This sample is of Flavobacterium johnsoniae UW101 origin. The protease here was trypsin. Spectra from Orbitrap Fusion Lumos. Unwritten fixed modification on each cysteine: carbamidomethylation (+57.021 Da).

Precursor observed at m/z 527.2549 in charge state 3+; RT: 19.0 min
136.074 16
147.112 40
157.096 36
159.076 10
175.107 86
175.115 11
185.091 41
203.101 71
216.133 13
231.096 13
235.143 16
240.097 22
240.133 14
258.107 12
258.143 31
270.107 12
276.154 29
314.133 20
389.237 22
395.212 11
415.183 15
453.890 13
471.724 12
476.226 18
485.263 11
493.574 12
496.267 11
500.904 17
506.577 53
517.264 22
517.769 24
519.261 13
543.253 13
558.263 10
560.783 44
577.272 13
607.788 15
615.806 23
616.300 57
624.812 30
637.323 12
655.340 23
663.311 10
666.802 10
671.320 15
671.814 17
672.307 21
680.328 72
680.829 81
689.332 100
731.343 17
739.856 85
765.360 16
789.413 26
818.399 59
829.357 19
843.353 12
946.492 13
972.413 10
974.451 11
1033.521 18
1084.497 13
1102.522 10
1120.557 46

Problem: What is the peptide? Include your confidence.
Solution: TTEQSSKYEHLEK
Certainty: high
Alternatives: none found

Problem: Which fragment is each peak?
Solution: {"y1 +K": 147.112, "y2 +E": 276.154, "y3 +L": 389.237, "y5 +EH": 655.340, "y6 +Y": 818.399, "y7 +K": 946.492, "y8 +S": 1033.521, "y8^2": 517.264, "y9 +S": 1120.557, "y9^2": 560.783, "y10^2 +Q": 624.812, "y11^2 +E": 689.332, "y12^2 +T": 739.856, "y12^3": 493.574, "b2 +TT": 203.101, "y2-H2O": 258.143, "y5-H2O": 637.323, "y10-H2O^2": 615.806, "y10-NH3^2": 616.300, "y11-H2O^2": 680.328, "y12-NH3^2": 731.343, "b2-H2O": 185.091, "b3-H2O": 314.133, "a2": 175.107, "internal SK": 216.133, "internal TE": 231.096, "internal EQ-H2O": 240.097, "internal EQ": 258.107, "internal YEHL": 543.253, "internal KYEH": 558.263, "imm. Y": 136.074, "y8^2 isotope": 517.769, "y11-H2O^2 isotope": 680.829}